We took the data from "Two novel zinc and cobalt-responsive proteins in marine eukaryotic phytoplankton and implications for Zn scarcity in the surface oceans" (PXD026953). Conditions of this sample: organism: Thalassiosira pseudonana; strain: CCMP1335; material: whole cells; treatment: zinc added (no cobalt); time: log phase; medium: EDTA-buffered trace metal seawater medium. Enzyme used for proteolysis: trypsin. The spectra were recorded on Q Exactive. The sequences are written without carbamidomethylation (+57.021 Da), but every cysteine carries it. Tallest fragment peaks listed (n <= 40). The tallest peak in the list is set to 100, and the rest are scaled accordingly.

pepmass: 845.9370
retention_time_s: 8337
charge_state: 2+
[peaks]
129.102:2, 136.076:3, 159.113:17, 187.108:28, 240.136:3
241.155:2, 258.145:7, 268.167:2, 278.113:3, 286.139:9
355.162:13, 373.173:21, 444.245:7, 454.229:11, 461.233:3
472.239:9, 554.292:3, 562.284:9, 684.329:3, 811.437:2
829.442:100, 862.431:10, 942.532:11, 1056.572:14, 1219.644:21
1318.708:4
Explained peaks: y4 (461.23) | y5 (562.28) | y8 (829.44) | y9 (942.53) | y10 (1056.57) | y11 (1219.64) | y12 (1318.71) | b2 (187.11) | b3 (258.15) | b4 (373.17) | b5 (472.24) | b8 (862.43) | y1-18 (129.10) | y8-18 (811.44) | b3-18 (240.14) | b4-18 (355.16) | b5-18 (454.23) | a2 (159.11) | a5 (444.25) | int(IPG) (268.17) | int(YN) (278.11) | int(VAD) (286.14) | int(PGLTNA) (554.29) | immonium Y (136.08)
Peptide call: SVADVYNIPGLTNAEK
Reliability: confident, 99%
Lower-ranked matches: nothing close
Elemental formula: C74H119N19O26
Theoretical neutral mass: 1689.8574 Da
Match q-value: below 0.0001
From protein: Photosystem II 12 kDa extrinsic protein (THAPSDRAFT_2848, B8BVI4)
Location: 103-118
Order not shown by the fragments: S1-V2, P9-L11, N13-K16